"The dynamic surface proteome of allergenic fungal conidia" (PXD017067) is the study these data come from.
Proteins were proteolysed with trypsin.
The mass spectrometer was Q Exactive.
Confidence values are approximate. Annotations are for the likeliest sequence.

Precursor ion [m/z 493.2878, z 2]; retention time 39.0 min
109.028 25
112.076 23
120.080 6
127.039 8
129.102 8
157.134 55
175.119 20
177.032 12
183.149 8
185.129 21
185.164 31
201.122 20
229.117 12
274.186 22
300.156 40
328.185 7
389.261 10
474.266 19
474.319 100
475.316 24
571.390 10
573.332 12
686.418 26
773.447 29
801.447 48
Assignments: y(1) = 175.119, y(2) = 274.186, y(4) = 474.266, y(5) = 573.332, y(6) = 686.418, y(7) = 801.447, b(2) = 185.129, b(3) = 300.156, a(2) = 157.134, internal-LD-28 = 201.122, internal-LD = 229.117, internal-DLV = 328.185
First choice: ALDLVAEVR - 99%
Mods: none; Monoisotopic mass: 984.5604 Da; Intensity explained: 51%; Bond coverage: 6 of 8; Order taken from the database: A1-L2, A6-E7